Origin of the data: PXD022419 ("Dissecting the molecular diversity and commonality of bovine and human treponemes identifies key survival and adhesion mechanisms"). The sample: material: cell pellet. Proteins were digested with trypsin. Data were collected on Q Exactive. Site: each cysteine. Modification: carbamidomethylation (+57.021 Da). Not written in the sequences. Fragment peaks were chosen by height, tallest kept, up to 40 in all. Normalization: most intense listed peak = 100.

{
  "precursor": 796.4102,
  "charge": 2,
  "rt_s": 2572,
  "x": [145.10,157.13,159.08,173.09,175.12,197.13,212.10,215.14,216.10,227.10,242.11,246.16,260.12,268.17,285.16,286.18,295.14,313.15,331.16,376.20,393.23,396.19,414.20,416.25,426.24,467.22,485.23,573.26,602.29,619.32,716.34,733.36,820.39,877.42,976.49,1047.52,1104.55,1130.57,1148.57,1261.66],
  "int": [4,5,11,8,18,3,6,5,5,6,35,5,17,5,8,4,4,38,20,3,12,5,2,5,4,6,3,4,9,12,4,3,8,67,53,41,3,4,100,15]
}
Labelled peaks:
175.12: y1
246.16: y2
393.23: y3
619.32: y5
733.36: y6
820.39: y7
877.42: y8
976.49: y9
1047.52: y10
1148.57: y11
1261.66: y12
159.08: b2
260.12: b3
331.16: b4
376.20: y3-NH3
602.29: y5-NH3
716.34: y6-NH3
1130.57: y11-H2O
242.11: b3-H2O
313.15: b4-H2O
426.24: b5-H2O
145.10: int(TA-CO)
173.09: int(TA)
197.13: int(IT-H2O)
212.10: int(NP)
215.14: int(IT)
227.10: int(PE)
268.17: int(TAI-H2O)
286.18: int(TAI)
Match: TGTAITAVGSNPEFAR
P(correct): 50%
Also possible: TGTALTAVGSNPEFAR (50%)
Measured neutral mass: 1590.806 Da